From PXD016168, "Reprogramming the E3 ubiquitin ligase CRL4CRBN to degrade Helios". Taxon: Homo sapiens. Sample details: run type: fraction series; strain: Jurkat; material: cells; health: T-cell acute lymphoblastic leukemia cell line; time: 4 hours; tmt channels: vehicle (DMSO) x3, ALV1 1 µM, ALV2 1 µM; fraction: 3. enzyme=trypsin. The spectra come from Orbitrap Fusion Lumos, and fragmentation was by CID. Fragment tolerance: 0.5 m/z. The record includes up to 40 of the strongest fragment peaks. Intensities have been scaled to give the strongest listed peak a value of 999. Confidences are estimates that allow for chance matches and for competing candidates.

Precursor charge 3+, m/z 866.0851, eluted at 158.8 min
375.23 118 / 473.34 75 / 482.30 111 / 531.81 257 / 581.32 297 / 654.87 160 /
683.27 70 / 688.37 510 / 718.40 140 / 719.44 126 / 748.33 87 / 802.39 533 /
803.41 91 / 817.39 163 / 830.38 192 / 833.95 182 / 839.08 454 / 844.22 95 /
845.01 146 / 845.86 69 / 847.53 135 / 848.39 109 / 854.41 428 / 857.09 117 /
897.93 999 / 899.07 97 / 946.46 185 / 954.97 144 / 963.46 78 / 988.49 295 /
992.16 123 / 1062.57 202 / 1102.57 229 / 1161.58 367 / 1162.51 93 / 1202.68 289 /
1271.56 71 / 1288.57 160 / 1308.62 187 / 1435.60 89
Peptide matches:
- [TMT6plex]-LEC[Carbamidomethyl]SPM[Oxidation]VVFGENWNPSETVR (very high)
Modifications: a TMT 6/10/11-plex tag on the N-terminus, carbamidomethylation on C3 and oxidation on M6
Formula: C110[13C]4H175N28[15N]O36S2
Calculated mass: 2595.2300 Da
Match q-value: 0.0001
Peaks accounted for: y(3) (375.23) | b(6)++ (482.30) | b(7)++ (531.81) | b(8)++ (581.32) | b(9)++ (654.87) | b(10)++ (683.27) | y(6) (688.37) | y(12)++ (718.40) | b(11)++ (748.33) | y(7) (802.39) | y(7) M+1 (803.41) | y(14)++ (817.39) | b(13)++ (897.93) | b(14)++ (954.97) | b(6) (963.46) | y(8) (988.49) | b(7) (1062.57) | y(9) (1102.57) | b(8) (1161.58) | b(8) M+1 (1162.51) | b(19)-H2O++ (1202.68) | y(11)-NH3 (1271.56) | y(11) (1288.57) | b(9) (1308.62) | y(12) (1435.60)